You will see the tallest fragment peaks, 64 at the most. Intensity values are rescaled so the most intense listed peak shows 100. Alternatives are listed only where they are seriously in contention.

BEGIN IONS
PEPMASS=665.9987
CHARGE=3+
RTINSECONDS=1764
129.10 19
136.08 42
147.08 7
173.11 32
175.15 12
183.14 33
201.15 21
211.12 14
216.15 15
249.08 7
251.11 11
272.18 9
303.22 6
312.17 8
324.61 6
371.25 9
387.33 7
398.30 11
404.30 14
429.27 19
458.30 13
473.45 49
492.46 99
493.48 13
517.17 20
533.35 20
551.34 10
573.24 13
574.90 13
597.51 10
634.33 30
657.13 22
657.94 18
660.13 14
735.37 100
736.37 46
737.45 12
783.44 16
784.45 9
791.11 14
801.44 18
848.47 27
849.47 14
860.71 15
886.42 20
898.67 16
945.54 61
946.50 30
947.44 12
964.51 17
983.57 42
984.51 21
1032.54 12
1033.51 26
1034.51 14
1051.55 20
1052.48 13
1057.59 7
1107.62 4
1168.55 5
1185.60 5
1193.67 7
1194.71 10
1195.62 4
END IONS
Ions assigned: 175.15 = y1, 303.22 = y2, 404.30 = y3, 533.35 = y4, 634.33 = y5, 735.37 = y6, 848.47 = y7, 945.54 = y8, 473.45 = y8^2, 1032.54 = y9, 429.27 = b3, 801.44 = b7, 964.51 = b8, 1051.55 = b9, 574.90 = b10^2, 387.33 = y3-NH3, 783.44 = b7-H2O, 1033.51 = b9-H2O, 660.13 = prec-H2O^3, 136.08 = imm. Y, 736.37 = y6 M+1, 849.47 = y7 M+1, 1034.51 = b9-H2O M+1, 1052.48 = b9 M+1
ID: YQHLSTAYSPITTETQR - confident
Elemental formula: C87H134N24O30; Calculated monoisotopic mass: 1994.9698 Da; Mass error: +2.3 ppm; Intensity explained: 48%; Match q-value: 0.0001; Observed mass: 1994.974 Da; Residues the ladder does not order: Y1-H3, L4-A7

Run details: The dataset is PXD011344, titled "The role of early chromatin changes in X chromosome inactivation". Source organism: Mus musculus. Recorded for this sample: strain: TX1072 female embryonic stem cell line or derived clone; material: embryonic stem cell nuclear extract; extract: anti-FLAG immunoprecipitation, on-bead digest. Peptides were produced with trypsin as the protease. Run on Orbitrap Fusion, fragmented with HCD. Low-resolution MS/MS; allow 0.5 m/z on fragment masses.